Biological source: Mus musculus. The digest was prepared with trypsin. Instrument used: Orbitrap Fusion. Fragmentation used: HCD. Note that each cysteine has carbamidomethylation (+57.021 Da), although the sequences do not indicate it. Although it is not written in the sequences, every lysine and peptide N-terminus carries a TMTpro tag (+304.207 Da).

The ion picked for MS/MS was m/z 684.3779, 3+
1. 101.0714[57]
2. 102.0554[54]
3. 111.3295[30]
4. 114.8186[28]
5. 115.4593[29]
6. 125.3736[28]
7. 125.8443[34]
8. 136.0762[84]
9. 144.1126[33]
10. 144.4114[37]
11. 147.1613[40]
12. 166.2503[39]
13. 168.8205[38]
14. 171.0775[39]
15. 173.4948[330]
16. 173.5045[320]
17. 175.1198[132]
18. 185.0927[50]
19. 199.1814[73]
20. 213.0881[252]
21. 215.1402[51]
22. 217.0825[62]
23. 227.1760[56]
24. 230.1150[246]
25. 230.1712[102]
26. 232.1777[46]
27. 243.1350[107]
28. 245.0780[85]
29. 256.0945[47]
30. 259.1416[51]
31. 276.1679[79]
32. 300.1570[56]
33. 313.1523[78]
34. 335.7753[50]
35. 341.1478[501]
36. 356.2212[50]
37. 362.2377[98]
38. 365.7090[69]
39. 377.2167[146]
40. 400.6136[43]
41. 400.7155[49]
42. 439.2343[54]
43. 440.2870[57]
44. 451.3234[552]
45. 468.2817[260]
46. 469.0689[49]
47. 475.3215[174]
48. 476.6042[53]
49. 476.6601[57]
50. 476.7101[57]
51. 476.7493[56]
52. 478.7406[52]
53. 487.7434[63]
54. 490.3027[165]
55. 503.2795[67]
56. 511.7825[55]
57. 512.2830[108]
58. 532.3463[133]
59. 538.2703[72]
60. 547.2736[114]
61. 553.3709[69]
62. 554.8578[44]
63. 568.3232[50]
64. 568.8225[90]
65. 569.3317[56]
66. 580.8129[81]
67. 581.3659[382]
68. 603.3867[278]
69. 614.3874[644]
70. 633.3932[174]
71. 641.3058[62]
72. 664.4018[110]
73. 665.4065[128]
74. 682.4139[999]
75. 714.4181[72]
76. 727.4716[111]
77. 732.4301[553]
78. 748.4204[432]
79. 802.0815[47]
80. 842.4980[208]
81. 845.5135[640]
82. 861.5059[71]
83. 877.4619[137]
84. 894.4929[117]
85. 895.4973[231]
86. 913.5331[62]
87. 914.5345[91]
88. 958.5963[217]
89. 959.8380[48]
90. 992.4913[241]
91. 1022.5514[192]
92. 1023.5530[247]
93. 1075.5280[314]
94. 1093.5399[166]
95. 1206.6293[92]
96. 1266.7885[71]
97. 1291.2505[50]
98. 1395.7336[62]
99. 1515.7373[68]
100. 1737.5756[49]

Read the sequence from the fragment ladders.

Precursor: m/z 684.3779; charge: 3+; neutral mass: 2050.112 Da.

For the y series, read from the C-terminus and start from water plus a proton (19.018):
y1 175.1198: +156.1020 = R
y2 276.1679: +101.0481 = T
y3 377.2167: +101.0488 = T
y4 490.3027: +113.0860 = L/I
y5 603.3867: +113.0840 = L/I
y6 732.4301: +129.0434 = E
y7 845.5135: +113.0834 = L/I
y8 958.5963: +113.0828 = L/I
MH+ - last y ion: 1092.52 = an unassigned stretch

b ladder (N-terminus first), start = proton (1.007):
b1 362.2377: +361.2304 = G with the terminal +304.21
b2 475.3215: +113.0838 = L/I
b3 532.3463: +57.0248 = G
b4 633.3932: +101.0469 = T
b5 748.4204: +115.0272 = D
b6 877.4619: +129.0415 = E
b7 992.4913: +115.0294 = D
b8 1093.5399: +101.0486 = T
b9 1206.6293: +113.0894 = L/I

The spectrum is assigned to GLGTDEDTLIEILTTR, calculated mass 2050.112 Da. Note that the steps do not separate L from I.

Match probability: 0.99
Peak labels: y1 175.1198, y2 276.1679, y3 377.2167, y4 490.3027, y5 603.3867, y6 732.4301, y7 845.5135, y8 958.5963, b1 362.2377, b2 475.3215, b3 532.3463, b4 633.3932, b5 748.4204, b6 877.4619, b7 992.4913, b8 1093.5399, b9 1206.6293, y2-NH3 259.1416, y6-H2O 714.4181, b8-H2O 1075.5280, internal-LIE 356.2212, imm E 102.0554
Probable second peptide in the scan: YITPDQLADLYK, 3+, precursor 683.39. Ions: y1 451.3234, b2 581.3659, y2 614.3874, b3 682.4139, y3 727.4716, y4 842.4980, b5 894.4929, y5 913.5331, b6 1022.5514